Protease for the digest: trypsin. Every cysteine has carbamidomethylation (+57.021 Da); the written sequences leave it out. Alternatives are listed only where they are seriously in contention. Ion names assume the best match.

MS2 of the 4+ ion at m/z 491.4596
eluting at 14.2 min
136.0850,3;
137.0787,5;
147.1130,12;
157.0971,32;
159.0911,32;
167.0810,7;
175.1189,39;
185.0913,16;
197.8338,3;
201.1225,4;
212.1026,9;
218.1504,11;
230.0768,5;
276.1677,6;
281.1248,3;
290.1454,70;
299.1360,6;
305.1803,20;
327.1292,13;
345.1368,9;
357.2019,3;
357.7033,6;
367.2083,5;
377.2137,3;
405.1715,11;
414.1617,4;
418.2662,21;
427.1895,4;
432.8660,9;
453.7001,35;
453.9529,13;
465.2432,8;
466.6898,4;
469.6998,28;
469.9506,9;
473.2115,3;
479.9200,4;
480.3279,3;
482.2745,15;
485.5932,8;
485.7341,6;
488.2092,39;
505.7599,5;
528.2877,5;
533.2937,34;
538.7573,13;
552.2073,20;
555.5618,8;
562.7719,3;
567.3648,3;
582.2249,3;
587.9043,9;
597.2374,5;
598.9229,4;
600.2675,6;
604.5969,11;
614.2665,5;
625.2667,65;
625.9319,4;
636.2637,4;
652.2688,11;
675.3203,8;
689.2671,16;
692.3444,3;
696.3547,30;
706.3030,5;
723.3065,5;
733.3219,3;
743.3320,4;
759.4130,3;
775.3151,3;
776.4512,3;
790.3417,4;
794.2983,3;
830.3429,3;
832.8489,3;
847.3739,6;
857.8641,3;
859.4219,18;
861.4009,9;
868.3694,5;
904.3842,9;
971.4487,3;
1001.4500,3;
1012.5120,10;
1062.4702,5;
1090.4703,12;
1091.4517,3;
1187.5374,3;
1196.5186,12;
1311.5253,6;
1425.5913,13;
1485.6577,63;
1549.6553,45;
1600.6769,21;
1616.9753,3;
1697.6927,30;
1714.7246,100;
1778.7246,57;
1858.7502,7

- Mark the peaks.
  175.12 [y1+]; 290.15 [y2+]; 405.17 [y3+]; 552.21 [y4+]; 689.27 [y5+]; 345.14 [y5++]; 466.69 [y7++]; 488.21 [y11+++]; 1549.66 [y12+]; 832.85 [y13++]; 555.56 [y13+++]; 1778.72 [y14+]; 625.93 [y15+++]; 469.70 [y15++++]; 185.09 [b2+]; 299.14 [b3+]; 414.16 [b4+]; 706.30 [b12++]; 625.27 [y5-CH4SO+]; 868.37 [y7-CH4SO+]; 723.31 [y11-NH3++]; 1485.66 [y12-CH4SO+]; 1600.68 [y13-CH4SO+]; 1714.72 [y14-CH4SO+]; 1858.75 [y15-NH3+]; 167.08 [b2-H2O+]; 281.12 [b3-H2O+]; 157.10 [a2+]; 327.13 [internal-PND]; 473.21 [internal-NDSR]; 733.32 [internal-PNDSRY]; 159.09 [imm(W)]; 469.95 [y15++++ isotope]

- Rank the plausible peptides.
  SPNDSRYPNGWHM(+15.99)DDR (confidence 99%)